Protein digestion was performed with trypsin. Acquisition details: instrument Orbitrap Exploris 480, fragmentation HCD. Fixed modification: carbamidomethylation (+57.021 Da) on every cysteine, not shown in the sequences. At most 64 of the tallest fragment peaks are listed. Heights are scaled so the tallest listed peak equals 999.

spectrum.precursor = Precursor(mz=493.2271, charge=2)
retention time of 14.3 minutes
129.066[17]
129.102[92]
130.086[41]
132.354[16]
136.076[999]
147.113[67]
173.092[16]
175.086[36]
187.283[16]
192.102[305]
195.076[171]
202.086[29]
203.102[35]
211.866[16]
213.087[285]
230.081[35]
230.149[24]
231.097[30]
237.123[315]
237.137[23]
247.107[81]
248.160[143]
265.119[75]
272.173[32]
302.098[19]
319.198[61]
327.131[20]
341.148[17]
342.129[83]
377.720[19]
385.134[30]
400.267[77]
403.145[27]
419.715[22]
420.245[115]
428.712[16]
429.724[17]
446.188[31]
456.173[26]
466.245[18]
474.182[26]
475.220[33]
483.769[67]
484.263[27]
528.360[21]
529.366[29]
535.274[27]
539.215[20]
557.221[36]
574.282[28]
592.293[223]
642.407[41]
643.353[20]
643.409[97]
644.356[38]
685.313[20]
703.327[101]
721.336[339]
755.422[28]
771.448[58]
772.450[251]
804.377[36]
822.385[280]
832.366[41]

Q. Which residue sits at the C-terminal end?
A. Lysine, i.e. K.

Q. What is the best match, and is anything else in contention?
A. YTEGDTATK [near certain]

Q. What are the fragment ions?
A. y1 +K = 147.113; y2 +T = 248.160; y3 +A = 319.198; y4 +T = 420.245; y5 +D = 535.274; y6 +G = 592.293; y7 +E = 721.336; y8 +T = 822.385; b2 +YT = 265.119; y1-H2O = 129.102; y1-NH3 = 130.086; y2-H2O = 230.149; y6-H2O = 574.282; y7-H2O = 703.327; y8-H2O = 804.377; b2-H2O = 247.107; a2 = 237.123; int TA = 173.092; int TE-CO = 203.102; int TE-H2O = 213.087; int TE = 231.097; int EGD = 302.098; int TEGD = 403.145; imm. Y = 136.076

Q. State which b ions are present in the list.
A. b2.

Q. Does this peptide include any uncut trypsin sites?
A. It has none.

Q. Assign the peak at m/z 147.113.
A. You are looking at y1 at m/z 147.113, which corresponds to the last residue (K), charge 1+.

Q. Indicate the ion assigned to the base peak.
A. The peak at m/z 136.076 comes from imm. Y, that is, the immonium ion of tyrosine.